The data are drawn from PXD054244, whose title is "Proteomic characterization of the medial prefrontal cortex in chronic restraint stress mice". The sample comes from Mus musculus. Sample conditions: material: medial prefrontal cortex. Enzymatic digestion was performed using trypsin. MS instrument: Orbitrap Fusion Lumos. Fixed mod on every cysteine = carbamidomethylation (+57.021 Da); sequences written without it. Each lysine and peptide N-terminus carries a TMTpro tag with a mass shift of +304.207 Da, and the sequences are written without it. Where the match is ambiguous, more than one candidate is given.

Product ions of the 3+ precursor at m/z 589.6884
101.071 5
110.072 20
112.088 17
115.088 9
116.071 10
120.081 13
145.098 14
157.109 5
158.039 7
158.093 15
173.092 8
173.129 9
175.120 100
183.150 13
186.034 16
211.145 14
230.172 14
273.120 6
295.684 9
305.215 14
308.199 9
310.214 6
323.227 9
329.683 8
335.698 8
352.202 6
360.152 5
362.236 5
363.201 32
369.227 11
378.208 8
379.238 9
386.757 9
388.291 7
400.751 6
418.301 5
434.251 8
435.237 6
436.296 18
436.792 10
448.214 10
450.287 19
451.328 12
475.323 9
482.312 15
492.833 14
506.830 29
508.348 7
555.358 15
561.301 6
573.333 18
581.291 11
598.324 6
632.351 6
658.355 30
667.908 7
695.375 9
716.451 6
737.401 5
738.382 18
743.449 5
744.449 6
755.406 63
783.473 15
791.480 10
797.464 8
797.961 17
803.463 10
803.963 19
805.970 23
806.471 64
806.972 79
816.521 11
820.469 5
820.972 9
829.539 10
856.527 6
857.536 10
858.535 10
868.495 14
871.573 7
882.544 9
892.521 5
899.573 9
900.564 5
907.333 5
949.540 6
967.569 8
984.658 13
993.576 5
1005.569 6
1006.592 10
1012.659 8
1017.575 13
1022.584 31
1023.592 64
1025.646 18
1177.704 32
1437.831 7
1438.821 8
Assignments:
y1 +R 175.120
y4 +ASD 448.214
y5 +I 561.301
y6 +P 658.355
y6(2+) 329.683
y7 +P 755.406
y7(2+) 378.208
y8 +I 868.495
y9 +V 967.569
y11 +PL 1177.704
b2(2+) +ER 295.684
b4(2+) +PL 400.751
b5 +V 899.573
b5(2+) 450.287
b6 +I 1012.659
b6(2+) 506.830
b7(2+) +P 555.358
y1-H2O 157.109
y1-NH3 158.093
y2-NH3 273.120
y3-NH3 360.152
y7-H2O 737.401
y7-NH3 738.382
y9-H2O 949.540
b2-NH3 573.333
b3-NH3(2+) 335.698
b4-NH3 783.473
b5-NH3 882.544
a5 871.573
a6 984.658
int. IPP 308.199
int. PLV 310.214
int. PPIA 379.238
immonium R-NH3 112.088
whole tag 305.215
Sequences that fit:
* ERPLVIPPIASDR (99%)
Modifications: only the fixed ones
Elemental formula: C73[13C]7H136N20[15N]2O22
Calculated mass: 1766.0375 Da
Bonds covered: 8 of 12
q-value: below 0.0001
From protein: Coiled-coil domain-containing protein 92 (Ccdc92, Q8VDN4)
Location: 242-254
Protein's organism: Mus musculus
Stretches of unproven order: E1-R2, P3-L4, A10-D12